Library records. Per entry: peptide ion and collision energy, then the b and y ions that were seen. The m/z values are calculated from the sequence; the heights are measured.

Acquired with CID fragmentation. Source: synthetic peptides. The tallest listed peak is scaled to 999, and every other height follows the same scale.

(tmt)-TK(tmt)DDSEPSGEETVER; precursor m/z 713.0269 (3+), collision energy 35
331.218, 10 b1;
344.742, 20 b2^2+;
402.255, 370 b3^2+;
459.768, 999 b4^2+;
502.238, 60 y9^2+;
503.284, 80 b5^2+;
504.278, 90 y4;
567.806, 629 b6^2+;
616.332, 50 b7^2+;
633.320, 60 y5;
659.848, 60 b8^2+;
688.476, 40 b2;
752.880, 90 b10^2+;
762.363, 40 y6;
803.503, 30 b3;
817.401, 110 b11^2+;
819.384, 60 y7;
867.925, 100 b12^2+;
903.931, 40 y14^2+;
906.416, 50 y8;
917.460, 60 b13^2+;
918.530, 40 b4;
981.981, 200 b14^2+;
1003.469, 340 y9;
1005.562, 30 b5;
1132.512, 10 y10;
1134.604, 80 b6;
1219.544, 290 y11;
1334.571, 90 y12

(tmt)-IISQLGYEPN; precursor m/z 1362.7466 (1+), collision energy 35
456.338, 140 b2;
543.370, 110 b3;
671.429, 440 b4;
784.513, 649 b5;
841.534, 619 b6;
1004.598, 999 b7;
1020.500, 10 y9;
1133.640, 859 b8;
1230.693, 110 b9

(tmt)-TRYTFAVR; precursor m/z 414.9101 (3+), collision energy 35
175.119, 432 y1;
244.163, 259 b2^2+;
246.650, 49 y4^2+;
274.187, 99 y2;
297.174, 12 y5^2+;
325.695, 49 b3^2+;
331.218, 37 b1;
345.224, 407 y3;
376.219, 99 b4^2+;
378.706, 74 y6^2+;
449.753, 86 b5^2+;
456.756, 74 y7^2+;
485.271, 987 b6^2+;
492.293, 444 y4;
534.806, 999 b7^2+;
593.341, 185 y5;
756.404, 99 y6;
969.536, 99 b6

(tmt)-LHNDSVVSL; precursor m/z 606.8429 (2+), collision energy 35
219.134, 50 y2;
318.202, 60 y3;
355.195, 80 b4^2+;
398.711, 180 b5^2+;
417.271, 10 y4;
448.245, 859 b6^2+;
480.313, 30 b2;
497.780, 999 b7^2+;
504.303, 10 y5;
541.296, 559 b8^2+;
594.356, 10 b3;
709.383, 40 b4;
796.415, 40 b5;
895.484, 330 b6;
994.552, 130 b7

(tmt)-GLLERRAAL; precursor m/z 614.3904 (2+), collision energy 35
400.276, 91 b2;
430.277, 151 y4;
477.806, 242 b6^2+;
513.360, 212 b3;
548.843, 666 b8^2+;
586.378, 818 y5;
642.402, 999 b4;
798.503, 91 b5

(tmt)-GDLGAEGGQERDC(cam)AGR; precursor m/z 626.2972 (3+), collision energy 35
232.140, 30 y2;
287.192, 20 b1;
303.178, 20 y3;
367.672, 160 y6^2+;
402.219, 320 b2;
432.193, 10 y7^2+;
463.208, 460 y4;
515.303, 70 b3;
524.733, 20 y9^2+;
553.244, 999 y10^2+;
572.324, 250 b4;
578.235, 110 y5;
617.765, 30 y11^2+;
643.361, 250 b5;
650.328, 50 b11^2+;
653.284, 10 y12^2+;
681.794, 80 y13^2+;
707.842, 490 b12^2+;
734.336, 10 y6;
738.336, 430 y14^2+;
772.404, 390 b6;
787.857, 70 b13^2+;
795.850, 30 y15^2+;
823.376, 100 b14^2+;
829.425, 70 b7;
851.886, 310 b15^2+;
863.379, 20 y7;
886.447, 40 b8;
1014.505, 40 b9;
1143.548, 60 b10

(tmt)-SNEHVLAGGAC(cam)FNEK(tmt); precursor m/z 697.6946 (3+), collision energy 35
253.163, 13 y2^2+;
317.202, 40 b1;
349.177, 613 b4^2+;
376.276, 493 y1;
383.718, 27 y4^2+;
398.711, 746 b5^2+;
431.245, 93 b2;
455.253, 666 b6^2+;
463.734, 160 y5^2+;
490.772, 666 b7^2+;
499.252, 93 y6^2+;
505.318, 320 y2;
519.282, 333 b8^2+;
547.793, 706 b9^2+;
556.274, 213 y8^2+;
560.288, 360 b3;
583.312, 733 b10^2+;
591.792, 160 y9^2+;
619.361, 999 y3;
648.334, 413 y10^2+;
663.327, 746 b11^2+;
736.861, 266 b12^2+;
766.430, 480 y4;
793.883, 266 b13^2+;
796.415, 280 b5;
830.919, 133 y13^2+;
858.404, 586 b14^2+;
887.941, 67 y14^2+;
909.499, 253 b6;
926.460, 546 y5;
980.536, 160 b7;
997.497, 173 y6;
1037.558, 67 b8;
1054.519, 240 y7;
1094.579, 80 b9;
1111.540, 519 y8;
1165.616, 120 b10;
1182.578, 253 y9;
1295.661, 146 y10;
1531.789, 13 y12

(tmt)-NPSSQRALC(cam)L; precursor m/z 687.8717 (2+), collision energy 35
292.133, 91 y2;
316.681, 159 y5^2+;
344.213, 636 b1;
441.266, 23 b2;
450.248, 250 b6^2+;
485.767, 91 b7^2+;
516.269, 45 y9^2+;
528.298, 182 b3;
542.309, 204 b8^2+;
615.330, 114 b4;
622.324, 749 b9^2+;
632.355, 522 y5;
743.389, 91 b5;
760.413, 45 y6;
847.445, 68 y7;
899.490, 23 b6;
934.477, 45 y8;
1031.530, 999 y9;
1083.611, 68 b8

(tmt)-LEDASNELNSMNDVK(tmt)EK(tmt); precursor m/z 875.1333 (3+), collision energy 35
343.254, 112 b1;
376.276, 194 y1;
431.792, 61 y3^2+;
472.297, 204 b2;
481.326, 999 y4^2+;
505.318, 153 y2;
538.839, 92 y5^2+;
587.324, 948 b3;
595.861, 112 y6^2+;
658.361, 153 b4;
661.381, 71 y7^2+;
704.897, 173 y8^2+;
745.393, 133 b5;
761.919, 143 y9^2+;
818.461, 204 y10^2+;
859.436, 92 b6;
862.576, 133 y3;
882.982, 71 y11^2+;
940.003, 112 y12^2+;
961.645, 224 y4;
983.519, 133 y13^2+;
988.478, 387 b7;
1019.038, 703 y14^2+;
1060.041, 163 b15^2+;
1076.672, 428 y5;
1101.562, 204 b8;
1124.562, 224 b16^2+;
1141.073, 163 y16^2+;
1190.714, 194 y6;
1215.605, 184 b9;
1302.637, 51 b10;
1321.755, 71 y7;
1408.787, 71 y8;
1433.678, 31 b11;
1522.830, 71 y9;
1547.721, 31 b12;
1635.914, 20 y10;
1662.748, 245 b13;
1761.816, 31 b14;
1879.000, 10 y12

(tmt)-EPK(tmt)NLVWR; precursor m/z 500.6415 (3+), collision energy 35
175.119, 100 y1;
230.637, 90 y3^2+;
344.200, 100 y5^2+;
359.213, 230 b1;
361.198, 40 y2;
407.265, 50 b3^2+;
460.267, 30 y3;
464.287, 180 b4^2+;
520.829, 430 b5^2+;
570.363, 999 b6^2+;
571.356, 909 y7^2+;
573.351, 30 y4;
663.403, 450 b7^2+;
687.394, 20 y5

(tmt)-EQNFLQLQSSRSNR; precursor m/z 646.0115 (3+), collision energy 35
289.162, 74 y2;
310.167, 21 y5^2+;
353.683, 32 y6^2+;
359.213, 189 b1;
376.194, 126 y3;
417.712, 32 y7^2+;
474.254, 63 y8^2+;
487.271, 189 b2;
532.295, 84 y4;
538.284, 63 y9^2+;
594.826, 53 y10^2+;
601.314, 673 b3;
619.327, 95 y5;
668.360, 95 y11^2+;
706.359, 53 y6;
725.381, 126 y12^2+;
748.383, 747 b4;
780.920, 284 b11^2+;
789.411, 473 y13^2+;
824.436, 84 b12^2+;
834.418, 74 y7;
861.467, 389 b5;
881.458, 999 b13^2+;
947.502, 42 y8;
989.525, 337 b6;
1075.560, 21 y9;
1102.609, 84 b7;
1230.668, 21 b8